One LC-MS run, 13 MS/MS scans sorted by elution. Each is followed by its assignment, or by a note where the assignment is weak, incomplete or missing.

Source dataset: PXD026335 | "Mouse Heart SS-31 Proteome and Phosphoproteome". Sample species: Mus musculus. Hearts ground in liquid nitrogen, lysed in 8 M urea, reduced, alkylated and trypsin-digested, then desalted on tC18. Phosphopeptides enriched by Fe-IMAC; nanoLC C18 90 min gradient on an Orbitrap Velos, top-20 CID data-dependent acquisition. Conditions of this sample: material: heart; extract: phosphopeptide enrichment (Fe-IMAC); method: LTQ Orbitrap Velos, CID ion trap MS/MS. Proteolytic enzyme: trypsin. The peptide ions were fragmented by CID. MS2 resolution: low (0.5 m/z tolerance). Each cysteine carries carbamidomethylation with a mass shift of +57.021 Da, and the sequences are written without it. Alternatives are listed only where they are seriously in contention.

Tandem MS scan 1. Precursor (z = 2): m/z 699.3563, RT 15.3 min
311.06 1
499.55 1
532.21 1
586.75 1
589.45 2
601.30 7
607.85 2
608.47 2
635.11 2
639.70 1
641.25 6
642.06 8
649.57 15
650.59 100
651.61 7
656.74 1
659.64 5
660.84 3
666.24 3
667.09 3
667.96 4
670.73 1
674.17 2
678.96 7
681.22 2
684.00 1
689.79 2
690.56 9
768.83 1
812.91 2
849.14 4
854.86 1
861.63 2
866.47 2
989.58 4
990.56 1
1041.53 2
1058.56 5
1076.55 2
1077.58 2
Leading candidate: LKS[+79.9663]KESLQEAGK
Match probability: 90%
Monoisotopic mass: 1396.6963 Da
Error: +1.2 ppm
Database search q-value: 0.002
Annotated peaks:
mz,ion
649.57,b5-NH3
650.59,prec-H3PO4^2+
666.24,b5
690.56,prec-H2O^2+
989.58,y9
990.56,y9 isotope
1058.56,y10-H3PO4

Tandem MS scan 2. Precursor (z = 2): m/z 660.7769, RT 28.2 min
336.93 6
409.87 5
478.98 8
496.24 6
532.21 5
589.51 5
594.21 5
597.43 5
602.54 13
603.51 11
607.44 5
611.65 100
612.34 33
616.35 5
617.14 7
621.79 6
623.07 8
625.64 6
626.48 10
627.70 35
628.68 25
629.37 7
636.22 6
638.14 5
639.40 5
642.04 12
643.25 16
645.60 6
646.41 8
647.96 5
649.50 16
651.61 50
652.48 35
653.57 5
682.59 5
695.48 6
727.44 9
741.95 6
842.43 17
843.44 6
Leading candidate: S[+79.9663]PDVDTPEQPR
Match probability: 90%
Monoisotopic mass: 1319.5395 Da
Error: -0.2 ppm
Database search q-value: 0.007
Annotated peaks:
mz,ion
478.98,b4
496.24,b5-H3PO4
594.21,b5
597.43,b6-H3PO4
611.65,prec-H3PO4^2+
626.48,y5
651.61,prec-H2O^2+
727.44,y6
842.43,y7
843.44,y7 isotope

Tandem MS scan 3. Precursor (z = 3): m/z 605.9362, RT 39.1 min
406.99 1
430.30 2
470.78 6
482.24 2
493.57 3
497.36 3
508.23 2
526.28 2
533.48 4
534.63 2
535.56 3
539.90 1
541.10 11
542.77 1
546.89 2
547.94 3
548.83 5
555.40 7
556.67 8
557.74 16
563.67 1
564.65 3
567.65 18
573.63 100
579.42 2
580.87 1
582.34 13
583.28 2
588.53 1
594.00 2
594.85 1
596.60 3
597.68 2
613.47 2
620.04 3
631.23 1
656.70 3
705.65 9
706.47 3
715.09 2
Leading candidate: [-17.0265]-QQS[+79.9663]PSPIRHS[+79.9663]PSPVR
Match probability: 85%
Lower-ranked matches: [-17.0265]-QQS[+79.9663]PS[+79.9663]PIRHSPSPVR (10%)
The peaks do not settle the modification site.
Monoisotopic mass: 1814.7866 Da
Error: +0.1 ppm
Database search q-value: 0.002
Annotated peaks, assuming the first:
mz,ion
508.23,y8^2+
555.40,y5
573.63,prec-H3PO4^3+
582.34,b10-H3PO4^2+
705.65,y12^2+

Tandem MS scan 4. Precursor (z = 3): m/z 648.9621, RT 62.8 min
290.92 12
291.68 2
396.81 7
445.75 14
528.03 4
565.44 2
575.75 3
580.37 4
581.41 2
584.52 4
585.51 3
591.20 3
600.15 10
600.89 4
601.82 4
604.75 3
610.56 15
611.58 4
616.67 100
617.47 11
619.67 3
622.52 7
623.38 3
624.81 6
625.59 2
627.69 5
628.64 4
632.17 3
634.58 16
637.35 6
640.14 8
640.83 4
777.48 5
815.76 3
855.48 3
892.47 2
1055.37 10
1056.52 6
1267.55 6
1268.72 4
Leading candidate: RRTPS[+79.9663]PDYDLYYYR
Match probability: 65%
Lower-ranked matches: RRT[+79.9663]PSPDYDLYYYR (25%)
The peaks do not settle the modification site.
Annotated peaks, assuming the first:
mz,ion
290.92,b5-H3PO4^2+
396.81,b7-H3PO4^2+
445.75,b7^2+
575.75,b9-H2O^2+
580.37,b5-H3PO4
581.41,b5-H3PO4 isotope
616.67,prec-H3PO4^3+
634.58,y9^2+
777.48,y5
892.47,y6
1055.37,y7
1056.52,y7 isotope
1267.55,y9
1268.72,y9 isotope

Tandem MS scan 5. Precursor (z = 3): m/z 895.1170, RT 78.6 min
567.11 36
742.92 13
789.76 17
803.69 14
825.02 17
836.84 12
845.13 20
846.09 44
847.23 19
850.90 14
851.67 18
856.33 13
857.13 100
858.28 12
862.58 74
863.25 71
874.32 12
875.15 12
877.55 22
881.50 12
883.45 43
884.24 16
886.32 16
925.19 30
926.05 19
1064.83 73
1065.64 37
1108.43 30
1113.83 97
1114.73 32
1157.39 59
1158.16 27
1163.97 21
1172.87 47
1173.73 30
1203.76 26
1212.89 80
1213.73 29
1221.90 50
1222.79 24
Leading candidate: LQESPS[+79.9663]LSALSETQPPSPARPSVPK
Match probability: 60%
Lower-ranked matches: LQES[+79.9663]PSLSALSETQPPSPARPSVPK (15%); LQESPSLS[+79.9663]ALSETQPPSPARPSVPK (10%)
The peaks do not settle the modification site.
Annotated peaks, assuming the first:
mz,ion
567.11,y11^2+
742.92,y21^3+
789.76,y15^2+
846.09,y16^2+
851.67,y8 or y24-H2O^3+
862.58,prec-H3PO4^3+
881.50,y17^2+
925.19,y18^2+
1064.83,y20^2+ or y21-H3PO4^2+
1108.43,y22-H3PO4^2+
1113.83,y21^2+
1157.39,y22^2+
1172.87,y23-H3PO4^2+
1221.90,y23^2+

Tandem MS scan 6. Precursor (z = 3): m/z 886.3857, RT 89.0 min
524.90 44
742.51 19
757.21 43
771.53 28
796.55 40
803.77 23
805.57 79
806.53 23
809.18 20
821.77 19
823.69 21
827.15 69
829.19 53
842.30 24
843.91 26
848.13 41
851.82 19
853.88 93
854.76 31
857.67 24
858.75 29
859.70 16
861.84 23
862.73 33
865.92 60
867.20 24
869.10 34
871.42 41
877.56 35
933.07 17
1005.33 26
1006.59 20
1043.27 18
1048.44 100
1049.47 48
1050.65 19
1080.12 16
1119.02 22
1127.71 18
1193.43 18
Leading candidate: SRSPVDS[+79.9663]PVPASMFAPEPSS[+79.9663]PGAAR
Match probability: 30%
Lower-ranked matches: SRS[+79.9663]PVDSPVPASMFAPEPSS[+79.9663]PGAAR (30%); SRSPVDS[+79.9663]PVPASMFAPEPS[+79.9663]SPGAAR (10%); SRS[+79.9663]PVDSPVPASMFAPEPS[+79.9663]SPGAAR (10%); anything else (20%)
The peaks do not settle the modification site.
Annotated peaks, assuming the first:
mz,ion
524.90,y10^2+
796.55,b15-H2O^2+
805.57,b15^2+
809.18,b7
827.15,y16^2+
853.88,prec-H3PO4^3+
857.67,y24^3+
1005.33,b9
1048.44,y10
1049.47,y10 isotope
1193.43,b24-H3PO4^2+

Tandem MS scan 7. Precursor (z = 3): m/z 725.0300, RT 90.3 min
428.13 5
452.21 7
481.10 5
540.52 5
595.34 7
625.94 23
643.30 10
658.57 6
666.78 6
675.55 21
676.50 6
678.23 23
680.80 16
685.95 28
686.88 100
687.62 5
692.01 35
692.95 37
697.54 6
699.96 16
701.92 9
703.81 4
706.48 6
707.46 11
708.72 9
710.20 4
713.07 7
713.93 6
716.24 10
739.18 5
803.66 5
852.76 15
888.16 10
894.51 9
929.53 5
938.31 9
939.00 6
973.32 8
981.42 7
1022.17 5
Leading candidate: EAPATPSVGVIAVSGEIS[+79.9663]PSPK
Match probability: 80%
Lower-ranked matches: EAPATPSVGVIAVSGEISPS[+79.9663]PK (15%)
The peaks do not settle the modification site.
Annotated peaks, assuming the first:
mz,ion
452.21,b5-H2O
595.34,y5
692.01,prec-H3PO4^3+
701.92,y14-H2O^2+
803.66,y17-H3PO4^2+
852.76,y17^2+
894.51,y8
938.31,y20-H3PO4^2+ or y19^2+
981.42,y9

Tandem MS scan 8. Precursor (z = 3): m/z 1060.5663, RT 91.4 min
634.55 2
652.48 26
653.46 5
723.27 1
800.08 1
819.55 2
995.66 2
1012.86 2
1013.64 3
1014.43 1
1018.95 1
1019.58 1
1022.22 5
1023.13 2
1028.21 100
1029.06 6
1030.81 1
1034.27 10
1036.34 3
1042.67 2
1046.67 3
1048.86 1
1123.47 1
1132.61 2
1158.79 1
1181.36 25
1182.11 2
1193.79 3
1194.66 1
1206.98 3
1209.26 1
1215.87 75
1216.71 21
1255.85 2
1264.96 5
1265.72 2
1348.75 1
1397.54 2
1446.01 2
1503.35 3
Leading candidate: TTGGPAPVVRPAIAGVATTTSLRADS[+79.9663]PPAVIR
Match probability: 50%
Lower-ranked matches: anything else (50%)
Annotated peaks:
mz,ion
652.48,y6
653.46,y6 isotope
1028.21,prec-H3PO4^3+
1181.36,b25^2+
1215.87,b26-H3PO4^2+
1503.35,b31^2+

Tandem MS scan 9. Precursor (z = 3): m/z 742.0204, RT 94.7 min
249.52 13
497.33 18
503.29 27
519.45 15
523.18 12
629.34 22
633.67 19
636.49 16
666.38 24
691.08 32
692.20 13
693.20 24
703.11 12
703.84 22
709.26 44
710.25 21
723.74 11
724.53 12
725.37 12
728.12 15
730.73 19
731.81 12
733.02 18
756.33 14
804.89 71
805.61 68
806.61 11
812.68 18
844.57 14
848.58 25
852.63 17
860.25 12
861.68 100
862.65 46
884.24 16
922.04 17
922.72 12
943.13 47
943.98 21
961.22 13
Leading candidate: [-17.0265]-QVEYLDLDLDSGKST[+79.9663]PPRK
Match probability: 55%
Lower-ranked matches: [-17.0265]-QVEYLDLDLDSGKS[+79.9663]TPPRK (30%); [-17.0265]-QVEYLDLDLDS[+79.9663]GKSTPPRK (15%)
The peaks do not settle the modification site.
Annotated peaks, assuming the first:
mz,ion
497.33,y4
503.29,b4
519.45,y9^2+
633.67,y11^2+
666.38,b12^2+
691.08,y12^2+
709.26,prec-H3PO4^3+
730.73,b13^2+
804.89,y14^2+
812.68,y15-H3PO4^2+
844.57,b7
852.63,y8-H3PO4 or y15-H2O^2+
861.68,y15^2+
943.13,y16^2+

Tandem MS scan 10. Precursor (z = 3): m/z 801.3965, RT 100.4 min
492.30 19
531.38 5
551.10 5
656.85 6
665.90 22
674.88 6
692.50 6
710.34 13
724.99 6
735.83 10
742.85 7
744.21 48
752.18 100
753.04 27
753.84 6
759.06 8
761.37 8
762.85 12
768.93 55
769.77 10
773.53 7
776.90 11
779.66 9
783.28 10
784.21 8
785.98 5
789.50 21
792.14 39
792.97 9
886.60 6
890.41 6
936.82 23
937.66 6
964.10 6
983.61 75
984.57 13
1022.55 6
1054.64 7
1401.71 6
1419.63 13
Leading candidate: ETPTTPS[+79.9663]PEGVTAAPLEIPISSK
Match probability: 55%
Lower-ranked matches: ETPTT[+79.9663]PSPEGVTAAPLEIPISSK (15%); ET[+79.9663]PTTPSPEGVTAAPLEIPISSK (15%); anything else (15%)
The peaks do not settle the modification site.
Annotated peaks, assuming the first:
mz,ion
492.30,y9^2+
531.38,y5
665.90,b13-H2O^2+
674.88,b13^2+
759.06,b15^2+
768.93,prec-H3PO4^3+
773.53,y7
886.60,y8
936.82,b18^2+ or y18^2+
983.61,y9
984.57,y9 isotope
1054.64,y10
1401.71,b14-H2O
1419.63,b14

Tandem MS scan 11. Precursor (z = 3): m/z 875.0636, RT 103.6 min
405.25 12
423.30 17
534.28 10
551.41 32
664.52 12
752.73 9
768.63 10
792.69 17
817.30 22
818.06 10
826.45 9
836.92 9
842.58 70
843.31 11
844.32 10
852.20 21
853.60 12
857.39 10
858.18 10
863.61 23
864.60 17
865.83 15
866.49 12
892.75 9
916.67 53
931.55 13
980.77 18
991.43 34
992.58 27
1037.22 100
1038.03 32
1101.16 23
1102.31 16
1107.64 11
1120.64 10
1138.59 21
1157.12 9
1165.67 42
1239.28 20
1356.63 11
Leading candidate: [-17.0265]-QAQRGS[+79.9663]SNVFSMFEQAQIQEFK
Match probability: 45%
Lower-ranked matches: [-17.0265]-QAQRGSS[+79.9663]NVFSMFEQAQIQEFK (30%); [-17.0265]-QAQRGSSNVFS[+79.9663]MFEQAQIQEFK (20%)
The peaks do not settle the modification site.
Annotated peaks, assuming the first:
mz,ion
405.25,y3-H2O
423.30,y3
534.28,y4-NH3
551.41,y4
664.52,y5
752.73,b13^2+
792.69,y6
817.30,y13^2+ or b14^2+
842.58,prec-H3PO4^3+
863.61,y7
866.49,y14^2+
916.67,b16^2+
931.55,b17-H3PO4^2+
980.77,b17^2+
991.43,b9
992.58,b9 isotope
1037.22,b18^2+
1101.16,b19^2+
1120.64,y9
1138.59,b10
1165.67,b20^2+
1239.28,b21^2+
1356.63,b12

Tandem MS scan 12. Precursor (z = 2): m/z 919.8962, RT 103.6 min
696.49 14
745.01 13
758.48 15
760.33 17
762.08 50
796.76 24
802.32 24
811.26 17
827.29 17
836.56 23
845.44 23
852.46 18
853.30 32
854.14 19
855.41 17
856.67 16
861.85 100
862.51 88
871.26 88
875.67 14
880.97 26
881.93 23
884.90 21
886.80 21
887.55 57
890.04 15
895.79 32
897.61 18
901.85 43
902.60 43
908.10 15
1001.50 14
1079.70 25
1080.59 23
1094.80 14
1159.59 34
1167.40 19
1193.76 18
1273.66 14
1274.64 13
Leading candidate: AIS[+79.9663]EELDHALNDMTSI
Match probability: 60%
Lower-ranked matches: AISEELDHALNDMT[+79.9663]SI (20%); AISEELDHALNDMTS[+79.9663]I (10%)
The peaks do not settle the modification site.
Annotated peaks, assuming the first:
mz,ion
762.08,b14-H3PO4^2+
871.26,prec-H3PO4^2+
1001.50,y9
1159.59,b10
1273.66,b11
1274.64,b11 isotope

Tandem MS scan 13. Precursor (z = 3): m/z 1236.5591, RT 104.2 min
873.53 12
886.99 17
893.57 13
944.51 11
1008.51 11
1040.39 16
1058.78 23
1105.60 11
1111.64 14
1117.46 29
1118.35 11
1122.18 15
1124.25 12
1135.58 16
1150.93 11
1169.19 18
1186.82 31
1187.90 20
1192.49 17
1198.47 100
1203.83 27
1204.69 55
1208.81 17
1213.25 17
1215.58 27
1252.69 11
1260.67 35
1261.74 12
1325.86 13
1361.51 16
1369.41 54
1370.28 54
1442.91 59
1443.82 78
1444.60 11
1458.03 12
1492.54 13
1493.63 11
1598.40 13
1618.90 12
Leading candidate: IEGGS[+79.9663]SNVFSMFEQTQIQEFKEAFTIM[+15.9949]DQNR
Match probability: 50%
Lower-ranked matches: IEGGSS[+79.9663]NVFSMFEQTQIQEFKEAFTIM[+15.9949]DQNR (40%)
The peaks do not settle the modification site.
Annotated peaks, assuming the first:
mz,ion
873.53,b9-H3PO4
886.99,y14^2+
893.57,y7
1040.39,y8 or b10-H2O
1111.64,y9
1122.18,y18^2+
1186.82,y19^2+
1325.86,y21^2+ or b23-H2O^2+
1369.41,y22^2+
1442.91,y23^2+
1492.54,y24^2+